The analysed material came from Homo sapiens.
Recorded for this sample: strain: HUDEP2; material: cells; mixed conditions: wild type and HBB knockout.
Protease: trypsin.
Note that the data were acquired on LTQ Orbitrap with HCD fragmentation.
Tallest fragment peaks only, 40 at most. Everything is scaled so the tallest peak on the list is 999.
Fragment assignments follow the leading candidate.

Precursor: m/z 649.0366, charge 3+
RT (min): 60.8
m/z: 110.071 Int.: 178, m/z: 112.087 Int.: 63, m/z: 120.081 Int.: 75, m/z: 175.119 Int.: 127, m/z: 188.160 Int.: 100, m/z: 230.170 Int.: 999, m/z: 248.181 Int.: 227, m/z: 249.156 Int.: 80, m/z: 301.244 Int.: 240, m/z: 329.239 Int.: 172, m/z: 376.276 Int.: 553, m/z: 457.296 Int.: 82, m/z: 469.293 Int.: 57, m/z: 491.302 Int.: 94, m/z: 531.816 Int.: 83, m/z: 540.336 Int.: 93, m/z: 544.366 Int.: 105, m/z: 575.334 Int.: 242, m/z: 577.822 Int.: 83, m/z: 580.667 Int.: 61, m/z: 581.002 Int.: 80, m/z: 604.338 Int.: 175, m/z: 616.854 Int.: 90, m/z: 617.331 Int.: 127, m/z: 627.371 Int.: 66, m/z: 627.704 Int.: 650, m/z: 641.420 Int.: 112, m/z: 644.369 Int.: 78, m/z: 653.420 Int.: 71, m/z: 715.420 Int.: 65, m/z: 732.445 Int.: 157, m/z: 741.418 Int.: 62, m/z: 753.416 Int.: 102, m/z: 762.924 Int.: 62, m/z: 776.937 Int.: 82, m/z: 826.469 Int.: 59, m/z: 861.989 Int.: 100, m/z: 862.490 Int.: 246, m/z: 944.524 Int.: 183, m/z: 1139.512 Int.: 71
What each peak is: {"imm(R-NH3)": 112.09, "cleaved tag": 230.17, "a1": 301.24, "b1": 329.24, "y1": 376.28, "b3": 457.30, "y2": 491.30, "b4-CH4SO": 540.34, "b4": 604.34, "precursor-CH4SO+++": 627.70, "b5-CH4SO": 653.42, "y4-NH3": 715.42, "y4": 732.45, "y6": 944.52}
Proposed sequence: (tmt)-VAGM(ox)LQRPDQLDK(tmt) (0.99)
Modifications: a TMT 6/10/11-plex tag on the N-terminus, oxidation on M4 and a TMT 6/10/11-plex tag on K13
Calculated mass: 1944.0868 Da
Bonds covered: 7 of 12
Protein: Exocyst complex component 3 (EXOC3, O60645)
Protein positions: 16-28
Protein's organism: Homo sapiens
Order taken from the database: A2-G3, L5-R7, P8-D9, Q10-L11